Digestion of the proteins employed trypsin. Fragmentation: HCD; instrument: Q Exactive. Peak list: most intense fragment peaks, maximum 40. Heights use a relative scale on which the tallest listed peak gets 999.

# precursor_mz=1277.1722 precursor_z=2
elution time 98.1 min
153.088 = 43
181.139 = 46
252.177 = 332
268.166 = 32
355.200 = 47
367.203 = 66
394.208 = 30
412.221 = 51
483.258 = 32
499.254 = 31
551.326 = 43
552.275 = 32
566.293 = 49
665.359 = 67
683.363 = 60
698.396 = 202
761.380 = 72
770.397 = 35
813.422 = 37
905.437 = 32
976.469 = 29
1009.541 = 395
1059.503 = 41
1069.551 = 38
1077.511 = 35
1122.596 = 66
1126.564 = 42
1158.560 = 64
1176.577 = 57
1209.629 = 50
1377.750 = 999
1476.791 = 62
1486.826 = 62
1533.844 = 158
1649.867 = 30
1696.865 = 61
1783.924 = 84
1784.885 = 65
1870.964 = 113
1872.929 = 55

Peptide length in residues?
The peptide is 26 residues long.

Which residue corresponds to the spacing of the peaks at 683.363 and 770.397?
The spacing of 87.034 matches serine (S), whose residue mass is 87.032.

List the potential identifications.
1) VTASGPGLSSYGVPASLPVDFAIDAR[Label:13C(6)], probability 0.99

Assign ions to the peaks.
{"1377.750": "y(13)+", "1009.541": "y(9)+", "252.177": "y(2)+", "698.396": "y(6)+", "1533.844": "y(15)+", "1870.964": "y(18)+", "1783.924": "y(17)+", "665.359": "b(8)-H2O+", "367.203": "y(3)+", "1158.560": "b(13)-H2O+", "1476.791": "y(14)+", "683.363": "b(8)+", "1176.577": "b(13)+", "355.200": "int(PGLS)", "181.139": "y(1)+", "551.326": "y(5)+", "1059.503": "b(12)-H2O+", "1069.551": "y(21)++", "813.422": "y(7)+", "770.397": "b(9)+", "1077.511": "b(12)+", "552.275": "b(7)-H2O+", "268.166": "int(PGL)"}